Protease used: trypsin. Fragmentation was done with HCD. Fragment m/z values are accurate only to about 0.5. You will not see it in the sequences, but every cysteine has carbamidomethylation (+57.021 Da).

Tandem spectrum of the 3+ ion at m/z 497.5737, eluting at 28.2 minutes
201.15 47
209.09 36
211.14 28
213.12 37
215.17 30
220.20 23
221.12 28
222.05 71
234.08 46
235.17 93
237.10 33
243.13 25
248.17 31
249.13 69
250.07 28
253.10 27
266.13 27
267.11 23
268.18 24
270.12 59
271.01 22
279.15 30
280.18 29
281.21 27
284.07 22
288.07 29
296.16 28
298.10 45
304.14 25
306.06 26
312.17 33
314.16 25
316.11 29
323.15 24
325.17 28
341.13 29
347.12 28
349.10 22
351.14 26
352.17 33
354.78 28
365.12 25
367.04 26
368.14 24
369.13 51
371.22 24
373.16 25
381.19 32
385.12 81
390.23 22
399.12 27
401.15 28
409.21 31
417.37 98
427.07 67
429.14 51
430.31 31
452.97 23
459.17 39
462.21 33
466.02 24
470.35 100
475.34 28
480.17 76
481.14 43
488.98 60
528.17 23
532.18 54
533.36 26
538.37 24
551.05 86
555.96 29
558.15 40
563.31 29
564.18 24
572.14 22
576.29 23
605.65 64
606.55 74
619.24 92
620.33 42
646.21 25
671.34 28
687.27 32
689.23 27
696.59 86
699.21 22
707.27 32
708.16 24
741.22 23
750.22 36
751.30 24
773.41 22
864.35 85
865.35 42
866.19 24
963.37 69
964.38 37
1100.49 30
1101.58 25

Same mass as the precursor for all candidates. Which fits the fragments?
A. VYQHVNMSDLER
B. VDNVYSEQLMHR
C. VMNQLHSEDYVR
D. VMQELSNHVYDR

A
Matched b and y ions per candidate: 17 for A, 7 for B, 6 for C and 4 for D.

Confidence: high
Matched peaks:
235.17,a2
619.24,y5
696.59,y11^2+
551.05,y9^2+
864.35,y7
480.17,b8^2+
963.37,y8
532.18,y4
620.33,y5 13C
865.35,y7 13C
964.38,y8 13C
750.22,y6
1100.49,y9
304.14,y2
373.16,b3-H2O
1101.58,y9 13C
314.16,b5^2+
371.22,b6^2+
528.17,b4
741.22,b6